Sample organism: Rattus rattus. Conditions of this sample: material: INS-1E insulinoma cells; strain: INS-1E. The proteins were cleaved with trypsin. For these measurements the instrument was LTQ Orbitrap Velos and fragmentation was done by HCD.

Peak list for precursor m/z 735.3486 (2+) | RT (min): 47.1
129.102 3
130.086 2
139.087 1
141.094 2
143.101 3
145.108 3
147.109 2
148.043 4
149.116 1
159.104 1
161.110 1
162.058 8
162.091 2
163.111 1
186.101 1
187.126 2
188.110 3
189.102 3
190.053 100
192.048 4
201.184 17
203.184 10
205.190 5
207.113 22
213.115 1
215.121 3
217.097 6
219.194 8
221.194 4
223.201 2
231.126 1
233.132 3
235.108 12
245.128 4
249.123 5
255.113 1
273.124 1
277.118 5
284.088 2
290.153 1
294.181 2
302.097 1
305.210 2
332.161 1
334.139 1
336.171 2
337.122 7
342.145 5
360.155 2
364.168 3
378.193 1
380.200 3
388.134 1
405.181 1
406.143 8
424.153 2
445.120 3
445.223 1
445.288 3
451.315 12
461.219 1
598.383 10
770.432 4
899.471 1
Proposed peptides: {"[Acetyl]-M[Oxidation]FSFEGDFK[iTRAQ8plex]": "99%"}
PTMs: acetylation on the N-terminus, oxidation on M1 and an iTRAQ 8-plex tag on K9; Molecular formula: C61[13C]7H96N13[15N]O20S; Error: -1.7 ppm; Matched intensity: 62%
Peak annotations: 162.058 (a1) | 190.053 (b1) | 207.113 (FS-CO internal) | 217.097 (FS-H2O internal) | 235.108 (FS internal) | 249.123 (FE-CO internal) | 273.124 (b2-CH4SO) | 277.118 (FE internal) | 284.088 (EGD-H2O internal) | 302.097 (EGD internal) | 305.210 (cleaved tag) | 334.139 (FEG internal) | 337.122 (b2) | 360.155 (b3-CH4SO) | 406.143 (b3-H2O) | 424.153 (b3) | 451.315 (y1) | 598.383 (y2) | 770.432 (y4) | 899.471 (y5)